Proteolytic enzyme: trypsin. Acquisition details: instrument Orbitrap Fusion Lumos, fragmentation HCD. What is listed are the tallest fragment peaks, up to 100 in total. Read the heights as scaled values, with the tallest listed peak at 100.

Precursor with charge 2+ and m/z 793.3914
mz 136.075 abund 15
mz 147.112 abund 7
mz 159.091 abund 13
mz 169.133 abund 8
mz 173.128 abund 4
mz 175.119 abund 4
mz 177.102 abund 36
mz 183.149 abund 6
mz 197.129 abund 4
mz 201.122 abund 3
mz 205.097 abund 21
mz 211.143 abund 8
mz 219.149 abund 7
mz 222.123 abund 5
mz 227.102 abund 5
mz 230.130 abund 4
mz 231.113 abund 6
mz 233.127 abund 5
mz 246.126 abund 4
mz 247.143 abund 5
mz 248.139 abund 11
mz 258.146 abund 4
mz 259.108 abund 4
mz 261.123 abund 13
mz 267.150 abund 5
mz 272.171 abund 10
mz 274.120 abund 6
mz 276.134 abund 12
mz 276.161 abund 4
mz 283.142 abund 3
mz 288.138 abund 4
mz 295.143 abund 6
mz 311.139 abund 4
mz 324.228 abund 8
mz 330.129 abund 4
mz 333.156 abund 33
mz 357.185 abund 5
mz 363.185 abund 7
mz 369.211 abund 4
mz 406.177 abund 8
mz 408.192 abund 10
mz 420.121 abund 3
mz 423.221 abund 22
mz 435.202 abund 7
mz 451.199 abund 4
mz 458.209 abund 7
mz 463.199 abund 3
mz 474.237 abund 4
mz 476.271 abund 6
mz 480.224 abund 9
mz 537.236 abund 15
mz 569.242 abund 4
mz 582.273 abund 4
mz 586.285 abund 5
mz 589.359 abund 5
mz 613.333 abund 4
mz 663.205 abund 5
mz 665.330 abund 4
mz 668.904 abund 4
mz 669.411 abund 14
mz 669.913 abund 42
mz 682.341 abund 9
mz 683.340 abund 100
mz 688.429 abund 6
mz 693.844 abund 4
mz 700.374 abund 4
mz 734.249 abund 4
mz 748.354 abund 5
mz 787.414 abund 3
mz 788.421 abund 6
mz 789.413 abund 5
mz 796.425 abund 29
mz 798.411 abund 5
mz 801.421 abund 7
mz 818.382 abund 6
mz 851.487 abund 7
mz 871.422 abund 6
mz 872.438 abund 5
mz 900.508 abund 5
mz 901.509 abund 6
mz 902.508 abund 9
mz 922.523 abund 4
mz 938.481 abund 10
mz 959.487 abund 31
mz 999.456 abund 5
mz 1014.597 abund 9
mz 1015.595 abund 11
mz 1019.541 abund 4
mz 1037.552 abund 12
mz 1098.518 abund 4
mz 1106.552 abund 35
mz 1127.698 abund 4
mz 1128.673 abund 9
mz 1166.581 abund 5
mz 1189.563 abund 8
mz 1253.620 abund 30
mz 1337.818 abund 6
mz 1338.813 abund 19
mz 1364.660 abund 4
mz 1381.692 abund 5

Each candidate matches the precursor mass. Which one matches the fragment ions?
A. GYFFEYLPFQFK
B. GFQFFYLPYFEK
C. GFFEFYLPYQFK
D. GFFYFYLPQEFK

Option: B; peptide: GFQFFYLPYFEK. Matched fragment ions of the b and y series: 2 for A, 12 for B, 3 for C and 4 for D.

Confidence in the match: 0.99
Fragment annotation: 147.112 is y_1 +K | 423.221 is y_3 +FE | 586.285 is y_4 +Y | 683.340 is y_5 +P | 796.425 is y_6 +L | 959.487 is y_7 +Y | 1106.552 is y_8 +F | 1253.620 is y_9 +F | 1381.692 is y_10 +Q | 205.097 is b_2 +GF | 333.156 is b_3 +Q | 480.224 is b_4 +F | 258.146 is y_2-H2O | 665.330 is y_5-H2O | 1364.660 is y_10-NH3 | 682.341 is y_10-H2O++ | 463.199 is b_4-NH3 | 177.102 is a_2 | 183.149 is internal LP-CO | 211.143 is internal LP | 233.127 is internal PY-CO | 248.139 is internal FQ-CO | 261.123 is internal PY | 267.150 is internal FF-CO | 276.134 is internal FQ | 283.142 is internal FY-CO | 295.143 is internal FF | 311.139 is internal FY | 408.192 is internal PYF | 458.209 is internal FFY | 537.236 is internal PYFE | 136.075 is immonium Y